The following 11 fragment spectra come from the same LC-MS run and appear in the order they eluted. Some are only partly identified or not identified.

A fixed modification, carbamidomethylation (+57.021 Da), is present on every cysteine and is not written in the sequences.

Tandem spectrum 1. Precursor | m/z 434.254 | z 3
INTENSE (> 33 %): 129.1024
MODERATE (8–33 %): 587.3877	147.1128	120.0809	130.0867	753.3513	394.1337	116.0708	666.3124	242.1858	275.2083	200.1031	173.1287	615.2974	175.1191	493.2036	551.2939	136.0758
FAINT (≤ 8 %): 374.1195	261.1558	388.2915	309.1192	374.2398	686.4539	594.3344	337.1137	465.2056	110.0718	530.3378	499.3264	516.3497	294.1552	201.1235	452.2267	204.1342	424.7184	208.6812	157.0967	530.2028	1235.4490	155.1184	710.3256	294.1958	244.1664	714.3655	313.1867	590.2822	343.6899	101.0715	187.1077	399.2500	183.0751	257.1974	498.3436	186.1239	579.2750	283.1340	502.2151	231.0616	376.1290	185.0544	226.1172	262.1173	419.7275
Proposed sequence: unassigned

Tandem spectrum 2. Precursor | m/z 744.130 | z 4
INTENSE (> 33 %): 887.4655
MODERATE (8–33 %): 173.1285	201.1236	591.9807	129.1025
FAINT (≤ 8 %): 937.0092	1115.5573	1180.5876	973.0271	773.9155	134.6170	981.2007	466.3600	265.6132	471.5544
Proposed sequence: SLLSN[+0.9840]VEGDNAVPMQHNNRPTQPLKGR
Reliability: unlikely
Close rivals: SLLSNVEGDN[+0.9840]AVPMQHNNRPTQPLKGR, unlikely
Peak annotations, taking the likeliest candidate:
173.1285	a2
201.1236	b2
591.9807	y15+++
887.4655	y15++
937.0092	y16++
1115.5573	y20++

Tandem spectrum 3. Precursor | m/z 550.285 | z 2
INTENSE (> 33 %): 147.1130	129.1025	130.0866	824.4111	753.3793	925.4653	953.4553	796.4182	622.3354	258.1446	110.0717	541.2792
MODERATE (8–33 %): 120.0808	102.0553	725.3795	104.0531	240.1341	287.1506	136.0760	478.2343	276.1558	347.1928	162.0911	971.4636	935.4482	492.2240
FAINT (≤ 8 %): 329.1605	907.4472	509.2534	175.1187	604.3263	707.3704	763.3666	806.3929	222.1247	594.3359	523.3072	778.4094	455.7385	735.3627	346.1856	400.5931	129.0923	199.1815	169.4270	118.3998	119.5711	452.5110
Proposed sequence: [+42.0106]-FRYLMAEK
Reliability: probable
Theoretical neutral mass: 1098.5532 Da | Protein: L-lactate dehydrogenase B chain (LDHB, P07195) | Residues: 171-178
Peak annotations:
102.0553	immonium E
104.0531	immonium M
120.0808	immonium F
129.1025	y1-H2O
130.0866	y1-NH3
136.0760	immonium Y
147.1130	y1
162.0911	a1
258.1446	y2-H2O
276.1558	y2
329.1605	b2-NH3
346.1856	b2
347.1928	y3
478.2343	y4
492.2240	b3-NH3
509.2534	b3
541.2792	precursor-H2O++
594.3359	a4
604.3263	b4-H2O
622.3354	b4
725.3795	a5
735.3627	b5-H2O
753.3793	b5
796.4182	a6
824.4111	b6
925.4653	a7
935.4482	b7-H2O
953.4553	b7

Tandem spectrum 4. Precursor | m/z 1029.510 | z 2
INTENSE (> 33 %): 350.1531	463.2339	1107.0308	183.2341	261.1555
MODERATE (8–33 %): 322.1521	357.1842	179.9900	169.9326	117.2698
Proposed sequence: YWLMLNEKEAQQVYGGK as its M+1 isotope
Reliability: possible
Close rivals: YWLMLN[+0.9840]EKEAQQVYGGK, unlikely
Peak annotations, taking the likeliest candidate:
261.1555	y3
322.1521	a2
350.1531	b2
463.2339	b3

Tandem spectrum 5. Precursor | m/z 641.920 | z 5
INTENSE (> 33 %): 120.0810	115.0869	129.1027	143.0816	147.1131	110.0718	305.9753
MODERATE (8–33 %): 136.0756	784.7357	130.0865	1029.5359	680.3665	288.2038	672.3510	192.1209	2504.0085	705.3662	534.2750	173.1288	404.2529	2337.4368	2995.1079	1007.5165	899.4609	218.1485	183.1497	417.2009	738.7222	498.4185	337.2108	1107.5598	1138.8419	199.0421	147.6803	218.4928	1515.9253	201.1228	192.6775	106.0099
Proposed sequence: AAETHFGFETVSEEEKGGKVYQVFESVAK as its M+2 isotope
Reliability: probable
Theoretical neutral mass: 3202.5459 Da | Protein: 2-methoxy-6-polyprenyl-1,4-benzoquinol methylase, mitochondrial (COQ5, Q5HYK3) | Residues: 49-77
Peak annotations:
110.0718	immonium H
115.0869	a2
120.0810	immonium F
129.1027	y1-H2O
130.0865	y1-NH3
136.0756	immonium Y
143.0816	b2
147.1131	y1
201.1228	y2-NH3
218.1485	y2
404.2529	y4
417.2009	int ETVS
680.3665	y6
738.7222	y20+++
899.4609	y16++
1007.5165	y18++
1107.5598	y20++

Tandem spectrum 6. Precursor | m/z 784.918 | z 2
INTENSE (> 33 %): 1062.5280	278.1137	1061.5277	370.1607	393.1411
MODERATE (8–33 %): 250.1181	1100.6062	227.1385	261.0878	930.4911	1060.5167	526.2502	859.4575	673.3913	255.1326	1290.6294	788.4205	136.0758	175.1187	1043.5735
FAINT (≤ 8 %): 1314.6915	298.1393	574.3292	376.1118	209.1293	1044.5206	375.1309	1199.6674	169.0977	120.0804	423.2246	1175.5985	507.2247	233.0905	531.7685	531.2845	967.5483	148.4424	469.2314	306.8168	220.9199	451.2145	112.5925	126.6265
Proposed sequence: [+26.0157]-EVDVGLAADVGTLQR
Reliability: probable
Theoretical neutral mass: 1567.8206 Da | Protein: Delta(3,5)-Delta(2,4)-dienoyl-CoA isomerase, mitochondrial (ECH1, Q13011) | Residues: 197-211
Peak annotations:
175.1187	y1
227.1385	a2
255.1326	b2
370.1607	b3
451.2145	b4-H2O
469.2314	b4
526.2502	b5
574.3292	y5
673.3913	y6
788.4205	y7
859.4575	y8
930.4911	y9
1043.5735	y10
1100.6062	y11
1199.6674	y12
1314.6915	y13

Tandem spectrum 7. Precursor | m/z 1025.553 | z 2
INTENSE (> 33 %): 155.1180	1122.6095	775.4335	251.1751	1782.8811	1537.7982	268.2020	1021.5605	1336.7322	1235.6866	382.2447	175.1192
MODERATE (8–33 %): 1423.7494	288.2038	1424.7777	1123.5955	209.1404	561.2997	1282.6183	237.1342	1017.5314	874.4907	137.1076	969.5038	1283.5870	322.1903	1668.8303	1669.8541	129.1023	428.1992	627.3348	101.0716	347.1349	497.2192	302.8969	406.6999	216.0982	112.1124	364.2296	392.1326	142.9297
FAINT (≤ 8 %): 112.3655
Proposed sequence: [+26.0157]-IKNMNSTLTFVTLSGELR
Reliability: probable
Theoretical neutral mass: 2049.0929 Da | Protein: Phenazine biosynthesis-like domain-containing protein (PBLD, P30039) | Residues: 94-111
Peak annotations:
112.1124	a1
175.1192	y1
251.1751	b2-NH3
268.2020	b2
288.2038	y2
364.2296	b3-H2O
382.2447	b3
561.2997	y5
627.3348	b5
775.4335	y7
874.4907	y8
1021.5605	y9
1122.6095	y10
1235.6866	y11
1336.7322	y12
1423.7494	y13
1537.7982	y14
1668.8303	y15
1782.8811	y16

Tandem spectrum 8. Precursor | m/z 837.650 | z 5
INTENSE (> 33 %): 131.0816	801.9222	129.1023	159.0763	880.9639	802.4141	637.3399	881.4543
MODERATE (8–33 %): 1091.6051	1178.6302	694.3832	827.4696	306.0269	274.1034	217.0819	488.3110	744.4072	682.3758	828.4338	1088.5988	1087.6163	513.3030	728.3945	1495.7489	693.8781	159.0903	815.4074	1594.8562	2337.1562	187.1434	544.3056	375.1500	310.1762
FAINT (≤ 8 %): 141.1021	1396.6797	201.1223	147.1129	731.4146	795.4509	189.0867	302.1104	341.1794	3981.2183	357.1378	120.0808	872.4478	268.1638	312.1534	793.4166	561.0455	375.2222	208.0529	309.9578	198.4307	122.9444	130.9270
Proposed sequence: ASPAPSGPRGMQQPPPPPQPPPPPQAGLPQIIQNAAKLLDK
Reliability: unlikely
Close rivals: TIVQSSFPVKQAKPGPPQLSVM[+15.9949]NQMQQEKELTENILK as its M+2 isotope, unlikely
Peak annotations, taking the likeliest candidate:
129.1023	y1-H2O
131.0816	a2
147.1129	y1
159.0763	b2
375.2222	y3
488.3110	y4

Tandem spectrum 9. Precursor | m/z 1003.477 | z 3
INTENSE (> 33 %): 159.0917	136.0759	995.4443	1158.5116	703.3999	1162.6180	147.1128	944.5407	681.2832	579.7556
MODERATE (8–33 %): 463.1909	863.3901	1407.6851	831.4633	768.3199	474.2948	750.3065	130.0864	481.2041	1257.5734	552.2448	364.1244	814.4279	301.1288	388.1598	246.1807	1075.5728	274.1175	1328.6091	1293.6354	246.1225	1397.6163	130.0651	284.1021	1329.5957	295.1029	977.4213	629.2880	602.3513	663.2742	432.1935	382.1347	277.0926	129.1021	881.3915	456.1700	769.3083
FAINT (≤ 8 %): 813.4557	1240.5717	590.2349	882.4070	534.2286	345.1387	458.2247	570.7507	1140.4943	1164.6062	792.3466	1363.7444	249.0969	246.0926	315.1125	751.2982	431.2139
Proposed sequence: [+42.0106]-DHSVAESLNYVASWNMSMLQTQDLVK
Reliability: probable
Theoretical neutral mass: 3007.4056 Da | Protein: Delta(3,5)-Delta(2,4)-dienoyl-CoA isomerase, mitochondrial (ECH1, Q13011) | Residues: 284-309
Peak annotations:
129.1021	y1-H2O
130.0864	y1-NH3
136.0759	immonium Y
147.1128	y1
159.0917	immonium W
246.0926	int NM
246.1225	int SW-CO
246.1807	y2
274.1175	int SW
277.0926	b2-H2O
295.1029	b2
301.1288	int WN
345.1387	int TQD
364.1244	b3-H2O
382.1347	b3
388.1598	int SWN
432.1935	b8-H2O++
458.2247	int TQDL
463.1909	b4-H2O
474.2948	y4
481.2041	b4
534.2286	b5-H2O
552.2448	b5
570.7507	b10-H2O++
579.7556	b10++
602.3513	y5
629.2880	b11++
663.2742	b6-H2O
681.2832	b6
703.3999	y6
750.3065	b7-H2O
768.3199	b7
792.3466	b14-H2O++
813.4557	y7-H2O
814.4279	y7-NH3
831.4633	y7
863.3901	b8-H2O
881.3915	b8
944.5407	y8
977.4213	b9-H2O
995.4443	b9
1075.5728	y9
1140.4943	b10-H2O
1158.5116	b10
1162.6180	y10
1257.5734	b11
1293.6354	y11
1328.6091	b12
1397.6163	b13-H2O
1407.6851	y12

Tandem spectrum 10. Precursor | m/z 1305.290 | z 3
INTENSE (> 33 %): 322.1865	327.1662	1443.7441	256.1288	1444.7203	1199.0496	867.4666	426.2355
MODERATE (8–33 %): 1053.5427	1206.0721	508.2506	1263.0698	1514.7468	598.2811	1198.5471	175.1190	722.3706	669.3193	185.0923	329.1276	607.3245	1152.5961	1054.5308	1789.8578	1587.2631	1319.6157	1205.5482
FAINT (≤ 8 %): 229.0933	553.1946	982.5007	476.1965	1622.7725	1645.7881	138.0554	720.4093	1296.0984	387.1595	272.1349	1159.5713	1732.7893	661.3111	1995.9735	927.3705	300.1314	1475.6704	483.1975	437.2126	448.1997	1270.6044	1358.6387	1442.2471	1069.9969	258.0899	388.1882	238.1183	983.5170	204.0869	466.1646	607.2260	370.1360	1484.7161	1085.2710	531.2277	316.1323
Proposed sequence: GGNASNSCTVLSLLGAPCAFM[+15.9949]GSMAPGHVADFLVADFR
Reliability: probable
Theoretical neutral mass: 3912.8056 Da | Protein: Ketohexokinase (KHK, P50053) | Residues: 40-77
Peak annotations:
175.1190	y1
229.0933	b3
258.0899	int PC
272.1349	a4
300.1314	b4
322.1865	y2
329.1276	int APC
370.1360	b5-NH3
387.1595	b5
437.2126	y3
476.1965	int PCAF
483.1975	b6-H2O
508.2506	y4
607.3245	y5
720.4093	y6
722.3706	y13++
867.4666	y7
982.5007	y8
1053.5427	y9
1152.5961	y10
1270.6044	y24++
1443.7441	y13
1484.7161	b16-H2O
1514.7468	y14
1645.7881	y15
1789.8578	y17

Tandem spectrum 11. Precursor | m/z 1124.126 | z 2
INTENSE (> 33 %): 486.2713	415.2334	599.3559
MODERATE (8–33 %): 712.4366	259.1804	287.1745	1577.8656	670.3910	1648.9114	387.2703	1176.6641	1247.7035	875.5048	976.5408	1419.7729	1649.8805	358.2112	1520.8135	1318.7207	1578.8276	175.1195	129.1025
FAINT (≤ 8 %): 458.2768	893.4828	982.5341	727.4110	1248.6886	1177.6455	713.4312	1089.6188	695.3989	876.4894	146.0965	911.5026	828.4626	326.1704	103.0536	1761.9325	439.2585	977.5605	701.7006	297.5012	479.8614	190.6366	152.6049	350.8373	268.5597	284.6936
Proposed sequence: [+26.0157]-LFAGALAGTTAASLTYPLDLVR
Reliability: probable
Theoretical neutral mass: 2246.2311 Da | Protein: Mitochondrial coenzyme A transporter SLC25A42 (SLC25A42, Q86VD7) | Residues: 135-156
Peak annotations:
175.1195	y1
259.1804	a2
287.1745	b2
326.1704	int PLD
358.2112	b3
387.2703	y3
415.2334	b4
458.2768	a5
486.2713	b5
599.3559	b6
670.3910	b7
695.3989	y6-NH3
712.4366	y6
727.4110	b8
828.4626	b9
875.5048	y7
911.5026	b10-H2O
976.5408	y8
982.5341	b11-H2O
1089.6188	y9
1176.6641	y10
1247.7035	y11
1318.7207	y12
1419.7729	y13
1520.8135	y14
1577.8656	y15
1648.9114	y16

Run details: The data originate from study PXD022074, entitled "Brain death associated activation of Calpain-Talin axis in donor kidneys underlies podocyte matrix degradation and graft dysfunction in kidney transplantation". Sample: Homo sapiens. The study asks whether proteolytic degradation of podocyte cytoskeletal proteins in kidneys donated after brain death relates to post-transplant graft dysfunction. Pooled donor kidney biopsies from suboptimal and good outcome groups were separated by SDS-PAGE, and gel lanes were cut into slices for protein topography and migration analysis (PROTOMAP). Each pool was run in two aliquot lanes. Sample details: run type: fraction series; material: kidney cortex biopsy, pooled; fraction: gel slice 17. The proteins had been digested by trypsin. Analysis was carried out on Q Exactive HF.